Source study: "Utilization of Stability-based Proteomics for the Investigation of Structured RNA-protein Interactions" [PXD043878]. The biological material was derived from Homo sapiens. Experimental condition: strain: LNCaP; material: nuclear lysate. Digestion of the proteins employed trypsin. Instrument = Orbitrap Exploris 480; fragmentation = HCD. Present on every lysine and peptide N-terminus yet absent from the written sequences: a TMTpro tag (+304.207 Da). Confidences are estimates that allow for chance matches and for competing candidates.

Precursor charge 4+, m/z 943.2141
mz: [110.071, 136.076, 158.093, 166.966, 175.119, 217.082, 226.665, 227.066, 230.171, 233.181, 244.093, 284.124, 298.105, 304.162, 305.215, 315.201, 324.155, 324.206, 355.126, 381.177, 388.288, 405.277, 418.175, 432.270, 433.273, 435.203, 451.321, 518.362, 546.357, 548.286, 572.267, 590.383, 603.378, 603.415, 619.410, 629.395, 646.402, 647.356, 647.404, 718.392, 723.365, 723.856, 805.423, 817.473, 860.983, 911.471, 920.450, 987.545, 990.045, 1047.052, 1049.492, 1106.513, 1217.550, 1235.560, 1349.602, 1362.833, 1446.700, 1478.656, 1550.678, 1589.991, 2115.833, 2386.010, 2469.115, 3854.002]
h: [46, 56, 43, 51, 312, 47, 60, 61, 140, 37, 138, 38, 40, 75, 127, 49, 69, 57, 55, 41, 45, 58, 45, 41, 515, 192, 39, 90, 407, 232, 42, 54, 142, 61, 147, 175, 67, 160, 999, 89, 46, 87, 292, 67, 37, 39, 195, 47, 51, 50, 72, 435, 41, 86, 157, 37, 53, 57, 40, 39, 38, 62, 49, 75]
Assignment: QLTPPEGSSKSEQDQAENEGEDSAVLMER
Conf.: near certain, 99%
Other candidates: nothing close
Precursor mass error: +0.7 ppm
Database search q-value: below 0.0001
Neutral mass: 3768.827 Da
Stretches of unproven order: P4-K10, E12-D14, Q15-A16
Peak annotations: 175.12 y1; 304.16 y2; 435.20 y3; 548.29 y4; 647.36 y5; 718.39 y6; 805.42 y7; 920.45 y8; 1049.49 y9; 1106.51 y10; 1235.56 y11; 1349.60 y12; 1478.66 y13; 433.27 b1; 546.36 b2; 647.40 b3; 817.47 b10^2; 860.98 b11^2; 1047.05 b14^2; 158.09 y1-NH3; 418.18 y3-NH3; 1217.55 y11-H2O; 629.40 b3-H2O; 405.28 a1; 518.36 a2; 619.41 a3; 217.08 internal-SE; 244.09 internal-QD; 284.12 internal-PEG; 324.16 internal-PPE; 381.18 internal-PPEG; 305.22 intact tag